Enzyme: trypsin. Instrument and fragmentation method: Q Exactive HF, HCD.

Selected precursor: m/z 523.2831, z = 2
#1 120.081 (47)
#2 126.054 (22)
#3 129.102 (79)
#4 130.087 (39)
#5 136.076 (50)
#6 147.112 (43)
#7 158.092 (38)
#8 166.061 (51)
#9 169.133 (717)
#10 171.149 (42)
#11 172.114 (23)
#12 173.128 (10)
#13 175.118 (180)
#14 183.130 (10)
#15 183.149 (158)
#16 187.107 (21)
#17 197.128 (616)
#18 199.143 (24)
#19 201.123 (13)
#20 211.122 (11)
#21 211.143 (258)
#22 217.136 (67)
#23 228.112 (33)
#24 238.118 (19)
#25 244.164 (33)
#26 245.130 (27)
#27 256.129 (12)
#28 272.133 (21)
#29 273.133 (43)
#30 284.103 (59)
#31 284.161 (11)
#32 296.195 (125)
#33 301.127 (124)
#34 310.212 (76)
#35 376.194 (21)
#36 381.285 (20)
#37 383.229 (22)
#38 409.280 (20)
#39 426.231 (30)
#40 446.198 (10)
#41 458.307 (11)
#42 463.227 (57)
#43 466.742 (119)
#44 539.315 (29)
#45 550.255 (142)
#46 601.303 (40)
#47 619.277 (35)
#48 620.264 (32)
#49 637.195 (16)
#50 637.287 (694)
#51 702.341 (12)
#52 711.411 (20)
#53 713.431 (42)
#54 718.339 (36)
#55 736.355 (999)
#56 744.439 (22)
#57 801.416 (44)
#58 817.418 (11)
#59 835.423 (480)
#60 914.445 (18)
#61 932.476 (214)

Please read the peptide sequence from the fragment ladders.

Precursor at m/z 523.2831 and 2+, hence neutral mass 1044.552 Da.

y ladder, starting at 19.018 for water plus a proton, read from the C-terminus:
y1 175.118: +156.100 = R
y3 376.194: +201.076 = perhaps N + S (order unknown)
y4 463.227: +87.033 = S
y5 550.255: +87.028 = S
y6 637.287: +87.032 = S
y7 736.355: +99.068 = V
y8 835.423: +99.068 = V
y9 932.476: +97.053 = P
Delta (MH+ - last y): 113.08 = L/I

The b series goes from the N-terminus, and its starting value is a proton (1.007):
b2 211.143: +210.136 = perhaps L/I + P (order unknown)
b3 310.212: +99.069 = V
b4 409.280: +99.068 = V

So far the sequence reads LPVVSSS{201.076}R, with masses in place of the unread parts. I and L are not distinguished.

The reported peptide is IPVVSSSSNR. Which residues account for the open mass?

SN weighs 201.075, for the gap of 201.076.
Calculated mass 1044.556 Da; observed 1044.552 Da.

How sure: very strong
Identified fragments:
175.118	y1
376.194	y3
463.227	y4
550.255	y5
637.287	y6
736.355	y7
835.423	y8
932.476	y9
466.742	y9++
211.143	b2
310.212	b3
409.280	b4
158.092	y1-NH3
272.133	y2-NH3
446.198	y4-NH3
619.277	y6-H2O
620.264	y6-NH3
718.339	y7-H2O
817.418	y8-H2O
183.149	a2
381.285	a4
169.133	int. PV-CO
171.149	int. VV-CO
187.107	int. VS
197.128	int. PV
199.143	int. VV
296.195	int. PVV
383.229	int. PVVS